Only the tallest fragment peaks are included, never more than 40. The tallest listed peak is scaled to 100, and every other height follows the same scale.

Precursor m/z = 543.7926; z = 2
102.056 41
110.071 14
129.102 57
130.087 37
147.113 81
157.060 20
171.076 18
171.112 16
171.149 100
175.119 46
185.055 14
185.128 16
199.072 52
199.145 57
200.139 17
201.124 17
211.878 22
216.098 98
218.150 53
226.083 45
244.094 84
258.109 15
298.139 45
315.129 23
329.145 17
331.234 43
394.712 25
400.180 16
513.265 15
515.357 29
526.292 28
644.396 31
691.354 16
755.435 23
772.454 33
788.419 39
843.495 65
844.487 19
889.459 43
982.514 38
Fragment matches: y1 +K 147.113 | y2 +A 218.150 | y3 +L 331.234 | y5 +AL 515.357 | y6 +E 644.396 | y7 +Q 772.454 | y8 +A 843.495 | b2 +NE 244.094 | b3 +A 315.129 | y1-H2O 129.102 | y1-NH3 130.087 | y2-H2O 200.139 | y2-NH3 201.124 | y7-NH3 755.435 | b2-H2O 226.083 | a2 216.098 | AL internal 185.128 | QE internal 258.109 | EAQ internal 329.145 | AQEA internal 400.180 | imm(E) 102.056
Match: NEAQEALLAK
Confidence: 99%
Lower-ranked matches: none found
Formula: C46H79N13O17; Monoisotopic mass: 1085.5717 Da; Bond coverage: 7 of 9; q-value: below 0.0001; Protein's organism: Bacillus subtilis; Observed mass: 1085.571 Da; Order not shown by the fragments: N1-E2, A6-L7

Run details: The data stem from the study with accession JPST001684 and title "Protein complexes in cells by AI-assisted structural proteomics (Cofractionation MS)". The sample comes from Bacillus subtilis subsp. subtilis str. 168. The sample: strain: 168. enzyme=trypsin. Analysis was carried out on Q Exactive.